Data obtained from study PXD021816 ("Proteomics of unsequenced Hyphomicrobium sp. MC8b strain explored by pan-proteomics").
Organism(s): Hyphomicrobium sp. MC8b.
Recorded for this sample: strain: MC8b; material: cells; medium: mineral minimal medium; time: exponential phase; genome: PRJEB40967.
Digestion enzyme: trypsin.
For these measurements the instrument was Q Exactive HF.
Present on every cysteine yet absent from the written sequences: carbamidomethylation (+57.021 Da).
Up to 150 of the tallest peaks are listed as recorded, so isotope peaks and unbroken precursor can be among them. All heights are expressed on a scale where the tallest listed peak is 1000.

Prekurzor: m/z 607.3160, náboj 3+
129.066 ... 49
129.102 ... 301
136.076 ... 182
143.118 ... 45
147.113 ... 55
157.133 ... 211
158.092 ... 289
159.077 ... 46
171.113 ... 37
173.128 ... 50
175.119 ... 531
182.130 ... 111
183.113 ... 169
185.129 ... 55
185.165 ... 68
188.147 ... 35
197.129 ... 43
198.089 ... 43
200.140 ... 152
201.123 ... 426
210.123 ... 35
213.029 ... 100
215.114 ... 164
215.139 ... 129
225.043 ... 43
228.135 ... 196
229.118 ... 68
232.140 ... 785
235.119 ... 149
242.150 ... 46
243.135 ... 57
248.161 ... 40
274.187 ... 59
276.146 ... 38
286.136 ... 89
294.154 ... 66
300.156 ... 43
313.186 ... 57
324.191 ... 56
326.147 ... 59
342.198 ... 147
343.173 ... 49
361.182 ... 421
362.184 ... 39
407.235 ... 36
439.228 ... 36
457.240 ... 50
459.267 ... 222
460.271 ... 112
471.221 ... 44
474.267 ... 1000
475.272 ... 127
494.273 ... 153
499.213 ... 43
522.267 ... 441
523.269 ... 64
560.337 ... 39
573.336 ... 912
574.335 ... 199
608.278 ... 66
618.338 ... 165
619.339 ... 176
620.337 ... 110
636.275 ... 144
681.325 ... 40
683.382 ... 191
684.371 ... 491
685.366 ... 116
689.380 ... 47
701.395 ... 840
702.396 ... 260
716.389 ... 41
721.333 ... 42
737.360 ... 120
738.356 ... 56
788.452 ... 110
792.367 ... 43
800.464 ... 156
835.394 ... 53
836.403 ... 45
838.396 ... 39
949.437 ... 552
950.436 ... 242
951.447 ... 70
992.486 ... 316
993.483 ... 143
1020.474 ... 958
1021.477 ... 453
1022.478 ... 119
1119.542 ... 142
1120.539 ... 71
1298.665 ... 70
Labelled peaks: no assignments
Best hit: unidentified
Neutral mass: 1818.926 Da